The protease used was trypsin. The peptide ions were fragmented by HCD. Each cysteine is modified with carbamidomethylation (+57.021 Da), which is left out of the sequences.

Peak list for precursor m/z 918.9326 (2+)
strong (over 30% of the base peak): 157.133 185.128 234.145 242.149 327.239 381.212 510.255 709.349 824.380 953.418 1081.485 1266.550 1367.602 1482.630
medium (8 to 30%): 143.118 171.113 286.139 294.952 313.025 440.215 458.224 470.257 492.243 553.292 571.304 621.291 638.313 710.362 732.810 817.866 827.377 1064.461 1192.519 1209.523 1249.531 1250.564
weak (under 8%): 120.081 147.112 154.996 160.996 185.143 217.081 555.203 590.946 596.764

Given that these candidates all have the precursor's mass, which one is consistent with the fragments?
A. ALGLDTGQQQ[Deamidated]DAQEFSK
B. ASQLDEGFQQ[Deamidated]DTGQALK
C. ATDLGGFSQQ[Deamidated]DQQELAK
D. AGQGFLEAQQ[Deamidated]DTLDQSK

The answer is A.

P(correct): 99%
Matched peaks: 120.081 imm F | 143.118 int(LG-CO) | 147.112 y1 | 157.133 a2 | 171.113 int(LG) | 185.128 b2 | 217.081 int(DT) | 234.145 y2 | 242.149 b3 | 286.139 int(GLD) | 381.212 y3 | 470.257 b5 | 492.243 y4-H2O | 510.255 y4 | 553.292 b6-H2O | 571.304 b6 | 621.291 y5-NH3 | 638.313 y5 | 709.349 y6 | 732.810 y13-H2O^2 | 817.866 y15-H2O^2 | 824.380 y7 | 953.418 y8 | 1081.485 y9 | 1192.519 y10-NH3 | 1249.531 y11-NH3 | 1266.550 y11 | 1367.602 y12 | 1482.630 y13